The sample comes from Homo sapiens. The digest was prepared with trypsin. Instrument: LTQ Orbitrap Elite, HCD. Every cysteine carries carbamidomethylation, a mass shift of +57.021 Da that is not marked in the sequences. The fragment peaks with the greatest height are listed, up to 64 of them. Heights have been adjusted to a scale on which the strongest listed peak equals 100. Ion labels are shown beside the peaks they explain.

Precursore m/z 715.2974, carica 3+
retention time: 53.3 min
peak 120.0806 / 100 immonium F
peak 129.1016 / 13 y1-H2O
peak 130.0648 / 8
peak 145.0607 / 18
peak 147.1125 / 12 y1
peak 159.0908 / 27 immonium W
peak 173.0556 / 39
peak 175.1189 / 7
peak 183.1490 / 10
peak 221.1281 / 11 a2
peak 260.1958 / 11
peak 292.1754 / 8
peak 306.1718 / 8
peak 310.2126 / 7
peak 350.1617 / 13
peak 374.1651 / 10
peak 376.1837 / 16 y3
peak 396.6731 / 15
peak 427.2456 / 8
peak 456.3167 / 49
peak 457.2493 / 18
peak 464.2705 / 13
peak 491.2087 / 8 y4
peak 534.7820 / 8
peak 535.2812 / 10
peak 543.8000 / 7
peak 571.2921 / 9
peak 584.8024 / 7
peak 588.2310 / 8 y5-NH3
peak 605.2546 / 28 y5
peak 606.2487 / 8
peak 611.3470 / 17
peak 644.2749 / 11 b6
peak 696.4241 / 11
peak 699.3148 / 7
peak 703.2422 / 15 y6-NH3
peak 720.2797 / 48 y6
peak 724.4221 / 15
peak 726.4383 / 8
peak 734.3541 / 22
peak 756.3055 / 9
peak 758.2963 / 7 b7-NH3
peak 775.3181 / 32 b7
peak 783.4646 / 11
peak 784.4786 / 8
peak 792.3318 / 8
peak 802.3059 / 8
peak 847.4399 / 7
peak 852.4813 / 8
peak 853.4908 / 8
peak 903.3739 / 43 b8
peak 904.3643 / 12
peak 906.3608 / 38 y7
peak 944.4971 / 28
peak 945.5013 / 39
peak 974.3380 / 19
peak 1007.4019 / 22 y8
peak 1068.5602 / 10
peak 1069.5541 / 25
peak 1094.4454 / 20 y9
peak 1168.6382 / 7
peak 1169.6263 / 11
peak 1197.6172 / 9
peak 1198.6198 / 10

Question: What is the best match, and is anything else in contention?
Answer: FTSHNGMQFSTWDNDNDK - high

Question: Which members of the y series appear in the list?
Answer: y1, y3, y4, y5, y6, y7, y8 and y9.